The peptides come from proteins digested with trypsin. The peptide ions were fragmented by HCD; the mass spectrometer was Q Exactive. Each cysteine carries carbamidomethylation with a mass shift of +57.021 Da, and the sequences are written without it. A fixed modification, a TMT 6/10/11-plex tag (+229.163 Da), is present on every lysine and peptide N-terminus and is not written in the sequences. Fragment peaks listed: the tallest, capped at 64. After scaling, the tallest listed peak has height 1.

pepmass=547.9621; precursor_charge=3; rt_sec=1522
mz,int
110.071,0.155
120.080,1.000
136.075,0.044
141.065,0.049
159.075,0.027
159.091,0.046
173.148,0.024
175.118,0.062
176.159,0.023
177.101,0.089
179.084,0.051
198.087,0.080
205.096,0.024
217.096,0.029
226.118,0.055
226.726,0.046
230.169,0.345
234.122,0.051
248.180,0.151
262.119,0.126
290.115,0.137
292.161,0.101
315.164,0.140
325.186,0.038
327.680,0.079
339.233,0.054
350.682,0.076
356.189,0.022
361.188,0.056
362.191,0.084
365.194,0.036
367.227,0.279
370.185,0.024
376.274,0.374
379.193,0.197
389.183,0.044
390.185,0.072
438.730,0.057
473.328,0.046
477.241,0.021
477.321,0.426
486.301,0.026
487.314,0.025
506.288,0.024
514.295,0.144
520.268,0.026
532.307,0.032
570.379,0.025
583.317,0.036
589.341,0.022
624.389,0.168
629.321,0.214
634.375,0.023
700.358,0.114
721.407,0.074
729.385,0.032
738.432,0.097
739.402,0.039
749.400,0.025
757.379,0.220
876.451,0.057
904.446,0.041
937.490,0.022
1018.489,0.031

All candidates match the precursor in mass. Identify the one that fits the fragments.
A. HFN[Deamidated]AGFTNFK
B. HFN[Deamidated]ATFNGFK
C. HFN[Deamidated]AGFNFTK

Answer: C
b and y ions matched to peaks: 11 for A, 7 for B and 14 for C.

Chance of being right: 0.99
Fragment annotation: 120.08 is immonium F | 477.32 is y2 | 376.27 is y1 | 230.17 is tag ion | 367.23 is b1 | 757.38 is b5 | 629.32 is b3 | 379.19 is b5²⁺ | 624.39 is y3 | 110.07 is immonium H | 514.30 is b2 | 315.16 is b3²⁺ | 262.12 is internal FN | 700.36 is b4 | 738.43 is y4 | 177.10 is internal GF-CO | 350.68 is b4²⁺ | 721.41 is y4-NH3 | 876.45 is a6 | 339.23 is a1 | 234.12 is internal FN-CO | 904.45 is b6 | 729.39 is a5 | 1018.49 is b7 | 486.30 is a2 | 205.10 is internal GF | 370.19 is b5-H2O²⁺